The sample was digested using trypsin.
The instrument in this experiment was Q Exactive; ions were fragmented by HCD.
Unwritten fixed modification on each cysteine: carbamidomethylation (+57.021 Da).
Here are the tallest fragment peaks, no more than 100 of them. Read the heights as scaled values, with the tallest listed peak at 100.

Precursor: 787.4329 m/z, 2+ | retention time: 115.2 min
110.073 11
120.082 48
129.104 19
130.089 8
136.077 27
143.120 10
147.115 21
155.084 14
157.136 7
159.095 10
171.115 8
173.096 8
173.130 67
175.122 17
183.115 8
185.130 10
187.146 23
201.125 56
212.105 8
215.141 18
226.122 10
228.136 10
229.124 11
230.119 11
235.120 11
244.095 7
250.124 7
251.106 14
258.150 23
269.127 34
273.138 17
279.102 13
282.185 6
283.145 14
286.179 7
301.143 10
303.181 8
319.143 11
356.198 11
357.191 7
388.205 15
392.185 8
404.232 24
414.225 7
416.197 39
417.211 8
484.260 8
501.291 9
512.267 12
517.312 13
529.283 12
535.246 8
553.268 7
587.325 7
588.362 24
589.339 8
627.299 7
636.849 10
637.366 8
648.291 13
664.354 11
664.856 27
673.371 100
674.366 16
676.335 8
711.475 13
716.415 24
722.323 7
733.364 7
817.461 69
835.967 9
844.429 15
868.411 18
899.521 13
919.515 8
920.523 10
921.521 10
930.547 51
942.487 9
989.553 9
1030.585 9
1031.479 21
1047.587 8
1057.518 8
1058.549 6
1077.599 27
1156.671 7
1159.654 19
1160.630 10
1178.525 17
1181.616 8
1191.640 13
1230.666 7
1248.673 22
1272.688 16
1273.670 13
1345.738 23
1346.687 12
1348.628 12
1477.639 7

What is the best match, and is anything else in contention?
{"DLPGNFLTQALTQR": 0.99}

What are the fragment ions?
120.082 imm(F), 175.122 y1, 201.125 a2, 229.124 b2, 269.127 int(PGN), 286.179 int(ALT), 303.181 y2, 319.143 int(GNF), 404.232 y3, 416.197 int(PGNF), 517.312 y4, 529.283 int(PGNFL), 587.325 y10-H2O^2+, 588.362 y5, 664.354 y12-H2O^2+, 664.856 y12-NH3^2+, 673.371 y12^2+, 716.415 y6, 817.461 y7, 930.547 y8, 1057.518 b10, 1077.599 y9, 1191.640 y10, 1230.666 y11-H2O, 1248.673 y11, 1345.738 y12

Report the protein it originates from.
E3 UFM1-protein ligase 1 (UFL1, O94874), residues 147 to 160.

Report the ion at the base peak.
The identity of the m/z 673.371 peak is y12^2+: the last 12 residues (PGNFLTQALTQR), charge 2+.